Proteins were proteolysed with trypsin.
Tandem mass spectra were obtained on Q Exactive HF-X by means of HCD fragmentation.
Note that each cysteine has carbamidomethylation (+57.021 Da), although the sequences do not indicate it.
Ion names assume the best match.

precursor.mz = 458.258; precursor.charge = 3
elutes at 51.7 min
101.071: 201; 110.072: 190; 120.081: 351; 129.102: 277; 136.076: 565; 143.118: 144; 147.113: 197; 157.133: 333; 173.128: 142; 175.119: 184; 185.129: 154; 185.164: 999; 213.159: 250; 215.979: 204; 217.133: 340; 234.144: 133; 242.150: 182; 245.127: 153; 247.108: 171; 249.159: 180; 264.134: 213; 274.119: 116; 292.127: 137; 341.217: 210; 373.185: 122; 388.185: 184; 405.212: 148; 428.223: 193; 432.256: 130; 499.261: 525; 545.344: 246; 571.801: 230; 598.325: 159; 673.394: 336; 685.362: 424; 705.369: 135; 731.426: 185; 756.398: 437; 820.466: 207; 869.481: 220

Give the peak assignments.
| m/z | ion |
|---|---|
| 147.113 | y1 +K |
| 234.144 | y2 +S |
| 428.223 | y4 +GH |
| 499.261 | y5 +A |
| 598.325 | y6 +V |
| 685.362 | y7 +S |
| 756.398 | y8 +A |
| 869.481 | y9 +L |
| 213.159 | b2 +VI |
| 341.217 | b3 +Q |
| 129.102 | y1-H2O |
| 571.801 | y11-H2O(2+) |
| 185.164 | a2 |
| 157.133 | internal-LA-CO |
| 185.129 | internal-LA |
| 242.150 | internal-IQ |
| 264.134 | internal-QY-CO |
| 292.127 | internal-QY |
| 405.212 | internal-IQY |
| 101.071 | Q immonium |
| 110.072 | H immonium |
| 136.076 | Y immonium |

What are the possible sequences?
VIQYLASVAGHSK
Chance of being right: 0.99
Other contenders: nothing close

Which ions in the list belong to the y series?
y1, y2, y4, y5, y6, y7, y8 and y9.

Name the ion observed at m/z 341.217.
Assignment for m/z 341.217: b3, i.e. the first 3 residues (VIQ), charge 1+.

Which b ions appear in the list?
b2 and b3.

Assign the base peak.
The identity of the m/z 185.164 peak is a2: the first 2 residues (VI), charge 1+, minus CO.